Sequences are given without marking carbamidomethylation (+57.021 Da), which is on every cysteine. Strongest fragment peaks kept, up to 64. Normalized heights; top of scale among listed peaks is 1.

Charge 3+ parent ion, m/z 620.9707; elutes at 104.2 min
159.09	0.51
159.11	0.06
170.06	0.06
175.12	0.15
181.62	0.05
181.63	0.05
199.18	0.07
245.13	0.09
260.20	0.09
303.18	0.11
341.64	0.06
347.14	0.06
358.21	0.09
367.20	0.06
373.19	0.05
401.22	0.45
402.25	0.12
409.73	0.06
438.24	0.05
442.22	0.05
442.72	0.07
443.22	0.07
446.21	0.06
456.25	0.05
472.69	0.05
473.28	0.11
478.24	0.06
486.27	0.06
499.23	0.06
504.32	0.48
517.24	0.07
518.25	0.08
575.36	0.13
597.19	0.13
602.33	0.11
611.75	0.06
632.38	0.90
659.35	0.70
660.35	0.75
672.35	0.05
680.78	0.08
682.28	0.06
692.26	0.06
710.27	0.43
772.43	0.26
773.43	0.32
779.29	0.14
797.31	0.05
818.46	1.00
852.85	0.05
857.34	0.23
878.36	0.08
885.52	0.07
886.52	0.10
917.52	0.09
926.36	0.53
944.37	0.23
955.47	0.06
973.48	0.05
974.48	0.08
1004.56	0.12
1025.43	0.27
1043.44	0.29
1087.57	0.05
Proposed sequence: GDHGDDLFSVWGAPFLK
Certainty: near certain
Modified residues: none; Calculated mass: 1859.8842 Da; Bond coverage: 9 of 16; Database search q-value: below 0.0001; Precursor neutral mass: 1859.890 Da; Residues whose order the peaks leave open: G1-D6, P14-F15, L16-K17
Assigned peaks: {"y7": 818.46, "y6": 632.38, "b9-H2O": 926.36, "Imm-W": 159.09, "y4": 504.32, "y7-NH3++": 401.22, "b7": 710.27, "b10": 1043.44, "b10-H2O": 1025.43, "b8": 857.34, "b9": 944.37, "b6": 597.19, "y5": 575.36, "y9": 1004.56, "int. PF": 245.13, "y8": 917.52, "y2": 260.20, "int. PFL": 358.21, "y7++": 409.73, "a7": 682.28, "b7-H2O": 692.26, "int. SVW": 373.19, "b9++": 472.69}
Looks chimeric with: MSQVAPSLSALIGEAVGAR/3 at m/z 619.67, with y1 175.12, y3 303.18, b3 347.14, y4 402.25, b4 446.21, y5 473.28, b5 517.24, y6 602.33, y7 659.35, y8 772.43, y9 885.52

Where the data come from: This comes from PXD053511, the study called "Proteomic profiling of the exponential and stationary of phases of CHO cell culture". The sample was obtained from Cricetulus griseus. Experimental condition: strain: CHO-K1GS (non-antibody producing); material: cell pellet; medium: CD FortiCHO with 4 mM L-glutamine; treatment: cycloheximide before harvest; dose: 100 µg/ml for 5 min; time: 96 h (exponential phase). The protein sample was treated with trypsin for digestion. Spectra were acquired by HCD fragmentation; the instrument was Orbitrap Eclipse.